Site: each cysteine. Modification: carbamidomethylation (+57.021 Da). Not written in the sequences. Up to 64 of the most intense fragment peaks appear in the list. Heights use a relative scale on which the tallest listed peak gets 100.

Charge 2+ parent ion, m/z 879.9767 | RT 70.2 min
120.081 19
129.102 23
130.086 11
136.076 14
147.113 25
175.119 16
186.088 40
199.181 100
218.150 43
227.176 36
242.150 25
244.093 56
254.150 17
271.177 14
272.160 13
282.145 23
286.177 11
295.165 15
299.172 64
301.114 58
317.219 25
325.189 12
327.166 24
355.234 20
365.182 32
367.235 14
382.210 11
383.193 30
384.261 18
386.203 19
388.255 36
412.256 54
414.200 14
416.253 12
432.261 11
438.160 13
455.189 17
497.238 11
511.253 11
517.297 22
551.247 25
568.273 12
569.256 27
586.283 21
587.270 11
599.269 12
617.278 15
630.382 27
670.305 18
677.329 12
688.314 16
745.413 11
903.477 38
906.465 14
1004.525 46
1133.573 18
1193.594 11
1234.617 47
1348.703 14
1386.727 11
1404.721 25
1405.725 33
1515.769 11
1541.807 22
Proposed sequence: IIQGLTETGTDLEAVAK
Confidence: very high, 99%
Formula: C76H131N19O28 | Calculated monoisotopic mass: 1757.9411 Da | Precursor mass error: -1.3 ppm | Share of listed intensity explained: 55% | From protein: eIF5-mimic protein 2 (BZW1, Q7L1Q6) | Residues: 36-52 | Residues whose order the peaks leave open: G9-T10
Peak identities: 199.18 a2, 299.17 internal IQG, 412.26 b4, 1234.62 y12, 1004.53 y10, 218.15 y2, 186.09 internal QG, 903.48 y9, 227.18 b2, 388.26 y4, 1405.73 y14 isotope, 630.38 y6, 317.22 y3, 1404.72 y14, 242.15 internal IQ, 147.11 y1, 129.10 y1-H2O, 1541.81 b15, 517.30 y5, 355.23 b3, 384.26 a4, 1133.57 y11, 254.15 internal GLT-H2O, 272.16 internal GLT, 745.41 y7, 130.09 y1-NH3

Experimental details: The sample comes from Homo sapiens. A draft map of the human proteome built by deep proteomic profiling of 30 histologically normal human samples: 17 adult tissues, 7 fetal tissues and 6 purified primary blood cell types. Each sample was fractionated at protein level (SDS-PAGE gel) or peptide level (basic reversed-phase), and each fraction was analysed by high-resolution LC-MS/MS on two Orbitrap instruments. Recorded for this sample: clinical group: histologically normal; time: fetal; material: liver; extract: basic reversed-phase peptide fractionation; method: basic reversed-phase fractionation, LTQ Orbitrap Elite; fraction: 21. How were the ions fragmented? By HCD.